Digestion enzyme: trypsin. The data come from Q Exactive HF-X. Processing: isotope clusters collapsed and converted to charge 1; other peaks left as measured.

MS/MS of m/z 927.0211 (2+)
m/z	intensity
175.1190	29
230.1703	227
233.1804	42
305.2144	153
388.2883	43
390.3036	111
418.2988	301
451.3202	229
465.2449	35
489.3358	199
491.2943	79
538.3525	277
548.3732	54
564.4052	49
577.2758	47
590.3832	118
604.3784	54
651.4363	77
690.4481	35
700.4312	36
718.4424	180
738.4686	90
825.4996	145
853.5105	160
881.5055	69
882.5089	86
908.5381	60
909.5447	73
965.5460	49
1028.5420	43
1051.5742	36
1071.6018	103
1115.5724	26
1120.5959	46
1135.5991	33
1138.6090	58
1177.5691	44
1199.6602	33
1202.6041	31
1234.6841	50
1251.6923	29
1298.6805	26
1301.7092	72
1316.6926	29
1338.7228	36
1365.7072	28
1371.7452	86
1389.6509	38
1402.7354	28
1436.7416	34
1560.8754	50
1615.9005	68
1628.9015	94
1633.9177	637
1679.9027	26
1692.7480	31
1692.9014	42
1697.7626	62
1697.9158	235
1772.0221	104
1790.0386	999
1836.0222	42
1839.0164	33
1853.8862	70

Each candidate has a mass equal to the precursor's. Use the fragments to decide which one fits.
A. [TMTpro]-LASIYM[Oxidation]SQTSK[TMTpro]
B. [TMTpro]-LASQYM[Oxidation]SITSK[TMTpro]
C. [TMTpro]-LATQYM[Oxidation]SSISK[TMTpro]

Answer: C

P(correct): 99%
Fragment ions: 418.2988 b1 | 538.3525 y2 | 451.3202 y1 | 489.3358 b2 | 718.4424 b4 | 853.5105 a5 | 305.2144 cleaved tag | 825.4996 y5 | 590.3832 b3 | 390.3036 a1 | 1071.6018 y7-CH4SO | 738.4686 y4 | 1371.7452 y10-CH4SO | 651.4363 y3 | 881.5055 b5 | 908.5381 y6-CH4SO | 1138.6090 b8-CH4SO | 1028.5420 b6 | 700.4312 b4-H2O | 1051.5742 b7-CH4SO | 1338.7228 b10-CH4SO | 690.4481 a4 | 1199.6602 y8-CH4SO | 1135.5991 y7 | 1202.6041 b8 | 1251.6923 b9-CH4SO | 1115.5724 b7